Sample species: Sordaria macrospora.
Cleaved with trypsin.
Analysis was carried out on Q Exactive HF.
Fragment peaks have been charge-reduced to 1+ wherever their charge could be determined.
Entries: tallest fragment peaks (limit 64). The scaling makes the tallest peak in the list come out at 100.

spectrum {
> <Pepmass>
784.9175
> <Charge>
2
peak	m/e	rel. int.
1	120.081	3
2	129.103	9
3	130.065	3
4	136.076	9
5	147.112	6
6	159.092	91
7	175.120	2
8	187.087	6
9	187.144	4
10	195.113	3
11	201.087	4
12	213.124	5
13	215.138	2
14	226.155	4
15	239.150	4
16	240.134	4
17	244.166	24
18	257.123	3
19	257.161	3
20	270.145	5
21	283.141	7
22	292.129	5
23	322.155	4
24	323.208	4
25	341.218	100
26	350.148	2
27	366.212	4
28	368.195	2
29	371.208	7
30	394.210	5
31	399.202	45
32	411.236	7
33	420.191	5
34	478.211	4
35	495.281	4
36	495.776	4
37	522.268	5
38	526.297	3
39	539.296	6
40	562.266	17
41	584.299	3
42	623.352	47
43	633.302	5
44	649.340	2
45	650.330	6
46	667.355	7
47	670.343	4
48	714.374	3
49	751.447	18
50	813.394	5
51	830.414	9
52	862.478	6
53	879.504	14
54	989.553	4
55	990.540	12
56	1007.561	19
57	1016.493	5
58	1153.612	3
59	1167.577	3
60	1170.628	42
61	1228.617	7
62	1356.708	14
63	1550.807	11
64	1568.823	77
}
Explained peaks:
147.112 → y1
244.166 → y2
341.218 → y3
526.297 → y5
623.352 → y6
751.447 → y7
879.504 → y8
1007.561 → y9
714.374 → y12 2+
562.266 → b4
522.268 → b8 2+
1228.617 → b10
129.103 → y1-H2O
226.155 → y2-H2O
323.208 → y3-H2O
862.478 → y8-NH3
990.540 → y9-NH3
495.776 → y9-NH3 2+
1568.823 → precursor
195.113 → internal PP
257.123 → internal QQ
257.161 → internal QK
283.141 → internal PGQ
411.236 → internal QKPG
120.081 → imm F
159.092 → imm W
Peptide: (+27.99)-LSWFQQKPGQPPK 0.90
PTMs: formylation on the N-terminus
Precursor error: +3.7 ppm
Share of listed intensity explained: 66%
Backbone bonds with an ion: 9 of 12
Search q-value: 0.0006
Observed mass: 1567.820 Da